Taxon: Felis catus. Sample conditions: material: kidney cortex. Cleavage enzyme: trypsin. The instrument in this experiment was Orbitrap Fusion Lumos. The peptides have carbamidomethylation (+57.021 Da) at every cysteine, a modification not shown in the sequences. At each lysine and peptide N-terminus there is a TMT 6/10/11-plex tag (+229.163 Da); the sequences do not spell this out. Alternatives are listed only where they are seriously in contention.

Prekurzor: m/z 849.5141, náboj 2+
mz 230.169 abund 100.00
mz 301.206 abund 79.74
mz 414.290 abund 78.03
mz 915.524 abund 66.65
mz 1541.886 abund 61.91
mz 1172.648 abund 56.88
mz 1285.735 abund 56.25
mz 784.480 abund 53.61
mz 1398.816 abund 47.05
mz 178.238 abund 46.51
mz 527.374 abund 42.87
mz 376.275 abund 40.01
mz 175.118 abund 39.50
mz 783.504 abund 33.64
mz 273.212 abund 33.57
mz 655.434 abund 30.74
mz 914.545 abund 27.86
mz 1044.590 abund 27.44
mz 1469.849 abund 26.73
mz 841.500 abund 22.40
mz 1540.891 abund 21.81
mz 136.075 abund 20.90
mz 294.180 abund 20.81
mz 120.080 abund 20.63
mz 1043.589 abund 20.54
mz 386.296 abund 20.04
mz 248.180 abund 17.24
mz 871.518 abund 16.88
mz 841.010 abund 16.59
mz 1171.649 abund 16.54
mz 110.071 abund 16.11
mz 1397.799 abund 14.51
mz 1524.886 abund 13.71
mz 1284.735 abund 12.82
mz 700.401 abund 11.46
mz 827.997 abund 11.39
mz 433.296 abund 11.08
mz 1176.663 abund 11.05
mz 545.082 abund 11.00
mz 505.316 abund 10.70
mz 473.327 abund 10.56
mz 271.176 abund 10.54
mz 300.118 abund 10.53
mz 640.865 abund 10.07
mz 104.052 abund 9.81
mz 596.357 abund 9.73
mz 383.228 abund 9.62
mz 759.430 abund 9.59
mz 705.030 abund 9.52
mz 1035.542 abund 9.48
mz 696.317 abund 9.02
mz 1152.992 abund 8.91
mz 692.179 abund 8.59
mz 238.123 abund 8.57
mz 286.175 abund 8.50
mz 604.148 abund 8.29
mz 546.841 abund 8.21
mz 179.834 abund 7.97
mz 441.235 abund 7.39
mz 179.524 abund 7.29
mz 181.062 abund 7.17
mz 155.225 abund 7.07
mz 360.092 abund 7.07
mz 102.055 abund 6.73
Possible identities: {"ALLQEMPLTALLR": "99%"}
Elemental formula: C74[13C]4H137N18[15N]O20S | Calculated mass: 1697.0113 Da | Mass error: +1.4 ppm | Bonds covered: 7 of 12 | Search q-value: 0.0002 | Protein match: TROVE domain-containing protein (RO60, A0ABI7Y3N1) | Residues: 280-292 | Neutral mass: 1697.014 Da | Residues the ladder does not order: P7-L12
Ion assignments: {"imm(E)": 102.06, "imm(M)": 104.05, "y1": 175.12, "intact tag": 230.17, "y2-NH3": 271.18, "a1": 273.21, "int. LTA": 286.18, "b1": 301.21, "int. PLTA": 383.23, "a2": 386.30, "b2": 414.29, "b3": 527.37, "b4": 655.43, "y7": 783.50, "b5": 784.48, "y8": 914.55, "b6": 915.52, "y9": 1043.59, "y10": 1171.65, "y11": 1284.74}